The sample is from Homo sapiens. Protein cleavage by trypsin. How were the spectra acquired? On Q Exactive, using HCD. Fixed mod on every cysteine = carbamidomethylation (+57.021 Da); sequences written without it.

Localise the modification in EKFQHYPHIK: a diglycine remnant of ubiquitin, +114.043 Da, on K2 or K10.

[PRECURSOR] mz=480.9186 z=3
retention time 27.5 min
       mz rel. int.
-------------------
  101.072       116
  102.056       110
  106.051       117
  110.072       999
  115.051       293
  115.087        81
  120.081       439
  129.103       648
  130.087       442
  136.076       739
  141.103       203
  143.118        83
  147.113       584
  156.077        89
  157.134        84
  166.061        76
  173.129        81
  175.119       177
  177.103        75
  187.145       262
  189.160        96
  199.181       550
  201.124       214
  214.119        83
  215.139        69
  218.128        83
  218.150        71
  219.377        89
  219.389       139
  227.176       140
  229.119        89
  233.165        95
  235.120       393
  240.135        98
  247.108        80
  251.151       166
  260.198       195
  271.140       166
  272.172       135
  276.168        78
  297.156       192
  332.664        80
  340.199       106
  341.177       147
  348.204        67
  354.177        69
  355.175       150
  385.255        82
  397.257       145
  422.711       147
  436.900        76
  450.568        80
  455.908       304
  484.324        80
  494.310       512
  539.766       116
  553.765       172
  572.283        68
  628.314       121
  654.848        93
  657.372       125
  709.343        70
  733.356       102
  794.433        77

Site: K2. Peptide: EK(+114.04)FQHYPHIK. The evidence from y1 at 147.113, y2 at 260.198 and y4 at 494.310 fits K2 and not K10.

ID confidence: confident, 99%
Ion assignments:
y1	147.113
y2	260.198
y3	397.257
y4	494.310
y5	657.372
y6	794.433
y1-H2O	129.103
y1-NH3	130.087
b2-H2O	354.177
a1	102.056
internal-PHI	348.204
imm(Q)	101.072
imm(H)	110.072
imm(F)	120.081
imm(Y)	136.076